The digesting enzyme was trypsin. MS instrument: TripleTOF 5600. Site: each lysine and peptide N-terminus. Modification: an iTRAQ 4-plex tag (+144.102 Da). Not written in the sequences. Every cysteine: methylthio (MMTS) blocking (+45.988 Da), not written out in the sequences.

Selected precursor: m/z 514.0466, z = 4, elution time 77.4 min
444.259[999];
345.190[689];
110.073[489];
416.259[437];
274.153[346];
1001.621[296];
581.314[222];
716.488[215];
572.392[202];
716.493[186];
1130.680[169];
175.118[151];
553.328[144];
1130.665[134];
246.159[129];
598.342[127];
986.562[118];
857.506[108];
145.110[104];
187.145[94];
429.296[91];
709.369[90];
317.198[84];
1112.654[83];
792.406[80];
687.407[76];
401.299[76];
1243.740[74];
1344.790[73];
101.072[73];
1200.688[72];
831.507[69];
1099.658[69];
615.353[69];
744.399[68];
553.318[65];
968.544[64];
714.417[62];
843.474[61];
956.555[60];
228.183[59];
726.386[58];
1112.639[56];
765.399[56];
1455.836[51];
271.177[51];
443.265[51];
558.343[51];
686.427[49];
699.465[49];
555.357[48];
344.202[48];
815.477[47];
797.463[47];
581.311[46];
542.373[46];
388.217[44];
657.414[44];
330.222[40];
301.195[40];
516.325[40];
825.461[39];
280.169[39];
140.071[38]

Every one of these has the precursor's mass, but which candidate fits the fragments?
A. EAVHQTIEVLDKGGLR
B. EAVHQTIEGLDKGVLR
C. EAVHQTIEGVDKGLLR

Candidate B: EAVHQTIEGLDKGVLR. b and y ions with a match: 10 for A, 13 for B and 10 for C.

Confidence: 99%
Annotation: 101.072 [immonium Q]; 110.073 [immonium H]; 145.110 [whole tag]; 175.118 [y1+]; 246.159 [a1+]; 271.177 [y2-NH3+]; 274.153 [b1+]; 317.198 [a2+]; 330.222 [internal KG]; 345.190 [b2+]; 416.259 [y6++]; 444.259 [b3+]; 542.373 [internal KGVL]; 553.318 [a4+]; 581.314 [b4+]; 699.465 [y5-NH3+]; 709.369 [b5+]; 716.488 [y5+]; 792.406 [b6-H2O+]; 831.507 [y6+]; 1001.621 [y8+]; 1112.654 [y9-H2O+]; 1130.665 [y9+]; 1243.740 [y10+]; 1344.790 [y11+]; 1455.836 [y12-NH3+]